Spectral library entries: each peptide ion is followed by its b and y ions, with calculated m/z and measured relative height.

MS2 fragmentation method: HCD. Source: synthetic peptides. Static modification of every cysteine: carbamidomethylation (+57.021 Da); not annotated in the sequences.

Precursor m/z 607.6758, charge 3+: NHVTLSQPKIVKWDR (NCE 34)
175.119	100	y1
252.109	58	b2
351.178	17	b3
476.225	12	y3
521.314	18	y8++
565.309	10	b5
604.320	19	y4
703.389	29	y5
735.925	22	y12++
816.473	33	y6
1041.620	31	y8

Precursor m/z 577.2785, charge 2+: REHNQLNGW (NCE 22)
205.097	14	y1
262.119	23	y2
286.151	9	b2
333.159	20	b5++
376.162	23	y3
389.701	21	b6++
423.210	20	b3
446.723	100	b7++
475.234	85	b8++
489.246	10	y4
537.253	15	b4
617.304	6	y5
665.311	29	b5
731.347	7	y6
778.395	56	b6
868.406	7	y7
892.438	25	b7
949.460	14	b8

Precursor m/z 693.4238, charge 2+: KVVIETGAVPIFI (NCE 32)
132.102	8	y1
228.171	2	b2
279.170	100	y2
327.239	4	b3
364.221	1	b7++
392.254	1	y3
399.740	4	b8++
440.323	6	b4
449.274	5	b9++
489.307	34	y4
497.800	17	b10++
569.366	6	b5
588.376	1	y5
627.876	1	b12++
716.434	1	y7
727.435	4	b7
798.472	36	b8
817.482	1	y8
897.540	88	b9
994.593	5	b10
1107.677	29	b11
1254.746	2	b12

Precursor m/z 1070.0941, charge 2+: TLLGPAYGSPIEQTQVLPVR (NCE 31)
175.119	13	y1
215.139	20	b2
274.187	1	y2
328.223	3	b3
371.240	42	y3
385.245	2	b4
484.324	20	y4
553.334	3	b6
583.393	5	y5
640.372	5	y11++
683.888	1	y12++
711.451	5	y6
716.398	4	b7
773.419	1	b8
793.930	3	y14++
812.499	9	y7
860.451	3	b9
877.975	12	y16++
906.486	7	y17++
940.557	10	y8
963.028	2	y18++
1069.600	100	y9
1070.588	24	b11
1279.737	68	y11
1366.769	20	y12
1423.790	64	y13
1556.796	1	b15
1586.854	23	y14
1657.891	5	y15
1754.944	10	y16
1811.965	8	y17
1925.049	2	y18